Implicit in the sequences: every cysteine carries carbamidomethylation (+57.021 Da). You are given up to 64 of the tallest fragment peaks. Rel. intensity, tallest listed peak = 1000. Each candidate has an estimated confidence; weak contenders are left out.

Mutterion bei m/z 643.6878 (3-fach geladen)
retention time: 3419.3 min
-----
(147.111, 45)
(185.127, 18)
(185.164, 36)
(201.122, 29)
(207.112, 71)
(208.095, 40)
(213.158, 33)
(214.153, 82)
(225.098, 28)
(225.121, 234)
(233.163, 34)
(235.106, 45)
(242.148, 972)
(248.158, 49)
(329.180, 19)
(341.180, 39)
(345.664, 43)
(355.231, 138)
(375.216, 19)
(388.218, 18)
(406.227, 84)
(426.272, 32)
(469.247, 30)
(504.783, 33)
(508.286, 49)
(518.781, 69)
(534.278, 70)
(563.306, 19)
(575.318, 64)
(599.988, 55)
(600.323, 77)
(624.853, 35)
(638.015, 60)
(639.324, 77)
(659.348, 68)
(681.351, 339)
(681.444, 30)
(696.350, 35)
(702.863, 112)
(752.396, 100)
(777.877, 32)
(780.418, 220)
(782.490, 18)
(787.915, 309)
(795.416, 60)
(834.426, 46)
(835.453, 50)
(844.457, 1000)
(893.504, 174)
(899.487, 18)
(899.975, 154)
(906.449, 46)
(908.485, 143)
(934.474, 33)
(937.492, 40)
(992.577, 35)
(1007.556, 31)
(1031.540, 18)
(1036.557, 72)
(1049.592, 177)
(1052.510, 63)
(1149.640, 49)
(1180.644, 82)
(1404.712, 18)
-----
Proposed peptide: IQLAVSHMGVLVFQGTTK [0.99]
Formula: C87H145N23O24S
Error: -7.1 ppm
Intensity explained: 84%
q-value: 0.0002
From protein: FERM, ARHGEF and pleckstrin domain-containing protein 2 (FARP2, O94887)
Residues: 244-261
Matched peaks: 147.111 is y1; 248.158 is y2; 406.227 is y4; 534.278 is y5; 681.351 is y6; 341.180 is y6²⁺; 780.418 is y7; 893.504 is y8; 992.577 is y9; 1049.592 is y10; 1180.644 is y11; 659.348 is y12²⁺; 1404.712 is y13; 702.863 is y13²⁺; 752.396 is y14²⁺; 787.915 is y15²⁺; 844.457 is y16²⁺; 563.306 is y16³⁺; 908.485 is y17²⁺; 242.148 is b2; 355.231 is b3; 426.272 is b4; 375.216 is b7²⁺; 937.492 is b9; 469.247 is b9²⁺; 1036.557 is b10; 518.781 is b10²⁺; 1149.640 is b11; 575.318 is b11²⁺; 624.853 is b12²⁺; 388.218 is y4-H2O; 835.453 is y16-H2O²⁺; 899.487 is y17-H2O²⁺; 899.975 is y17-NH3²⁺; 225.121 is b2-NH3; 214.153 is a2; 638.015 is p-NH3³⁺; 185.127 is int LA; 185.164 is int VL-CO; 213.158 is int VL; 225.098 is int SH

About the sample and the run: organism=Homo sapiens. Proteins were cut into peptides with trypsin. The data come from Q Exactive.